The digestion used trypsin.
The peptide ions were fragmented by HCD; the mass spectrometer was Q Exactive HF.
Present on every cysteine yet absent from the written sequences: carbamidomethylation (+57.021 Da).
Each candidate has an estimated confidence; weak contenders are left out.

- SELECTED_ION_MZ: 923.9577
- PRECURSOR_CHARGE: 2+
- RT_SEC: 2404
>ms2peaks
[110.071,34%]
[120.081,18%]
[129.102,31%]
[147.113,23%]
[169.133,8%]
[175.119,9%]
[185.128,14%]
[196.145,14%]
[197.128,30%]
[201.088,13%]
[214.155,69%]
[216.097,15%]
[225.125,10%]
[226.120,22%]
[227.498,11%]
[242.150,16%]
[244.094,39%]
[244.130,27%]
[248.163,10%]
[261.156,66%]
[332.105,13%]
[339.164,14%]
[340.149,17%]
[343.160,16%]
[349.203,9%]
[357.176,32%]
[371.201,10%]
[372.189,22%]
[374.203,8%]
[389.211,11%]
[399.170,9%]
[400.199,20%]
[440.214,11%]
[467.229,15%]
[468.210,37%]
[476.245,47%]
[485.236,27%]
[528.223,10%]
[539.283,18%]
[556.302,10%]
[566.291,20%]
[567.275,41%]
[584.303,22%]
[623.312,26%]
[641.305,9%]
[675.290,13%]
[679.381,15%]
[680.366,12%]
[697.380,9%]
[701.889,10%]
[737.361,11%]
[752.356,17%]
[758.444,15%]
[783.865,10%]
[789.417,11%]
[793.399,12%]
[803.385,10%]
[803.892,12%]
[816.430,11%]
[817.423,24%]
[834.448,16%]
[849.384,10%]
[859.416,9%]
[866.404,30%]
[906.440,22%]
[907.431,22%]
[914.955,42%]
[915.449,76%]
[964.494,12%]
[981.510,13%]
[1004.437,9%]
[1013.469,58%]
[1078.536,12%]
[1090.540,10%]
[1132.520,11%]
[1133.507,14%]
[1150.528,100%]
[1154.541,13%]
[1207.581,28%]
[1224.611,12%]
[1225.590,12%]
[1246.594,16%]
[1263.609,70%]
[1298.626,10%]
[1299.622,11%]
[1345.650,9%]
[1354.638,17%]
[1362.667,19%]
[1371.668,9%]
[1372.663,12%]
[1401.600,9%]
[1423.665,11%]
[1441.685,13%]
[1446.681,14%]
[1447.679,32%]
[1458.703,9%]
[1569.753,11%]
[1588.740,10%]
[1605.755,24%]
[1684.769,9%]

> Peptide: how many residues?
Peptide length = 15 residues.

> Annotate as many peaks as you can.
147.11 [y(1) +K] | 261.16 [y(2) +N] | 389.21 [y(3) +Q] | 476.25 [y(4) +S] | 623.31 [y(5) +F] | 752.36 [y(6) +E] | 866.40 [y(7) +N] | 1013.47 [y(8) +F] | 1150.53 [y(9) +H] | 1263.61 [y(10) +L] | 1362.67 [y(11) +V] | 1605.76 [y(13) +DQ] | 803.39 [y(13)++] | 242.15 [b(2) +QI] | 357.18 [b(3) +D] | 485.24 [b(4) +Q] | 584.30 [b(5) +V] | 697.38 [b(6) +L] | 834.45 [b(7) +H] | 981.51 [b(8) +F] | 1224.61 [b(10) +NE] | 1371.67 [b(11) +F] | 1458.70 [b(12) +S] | 129.10 [y(1)-H2O] | 244.13 [y(2)-NH3] | 371.20 [y(3)-H2O] | 372.19 [y(3)-NH3] | 849.38 [y(7)-NH3] | 1132.52 [y(9)-H2O] | 1133.51 [y(9)-NH3] | 1246.59 [y(10)-NH3] | 1345.65 [y(11)-NH3] | 737.36 [y(12)-NH3++] | 1588.74 [y(13)-NH3] | 225.13 [b(2)-NH3] | 339.16 [b(3)-H2O] | 340.15 [b(3)-NH3] | 467.23 [b(4)-H2O] | 468.21 [b(4)-NH3] | 566.29 [b(5)-H2O] | 567.28 [b(5)-NH3] | 679.38 [b(6)-H2O] | 680.37 [b(6)-NH3] | 816.43 [b(7)-H2O] | 817.42 [b(7)-NH3] | 964.49 [b(8)-NH3] | 1078.54 [b(9)-NH3] | 539.28 [b(9)-H2O++] | 1207.58 [b(10)-NH3] | 1354.64 [b(11)-NH3] | 1441.69 [b(12)-NH3] | 1569.75 [b(13)-NH3] | 214.16 [a(2)] | 914.96 [p-H2O++] | 915.45 [p-NH3++] | 216.10 [int SQ] | 244.09 [int DQ] | 343.16 [int DQV] | 528.22 [int HFNE] | 110.07 [Imm-H] | 120.08 [Imm-F] | 803.89 [y(13)++ M+1] | 1372.66 [b(11) M+1]

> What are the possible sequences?
1. QIDQVLHFNEFSQNK (0.99)

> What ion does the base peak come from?
The ion at m/z 1150.528 is y(9), corresponding to the last 9 residues (HFNEFSQNK), charge 1+.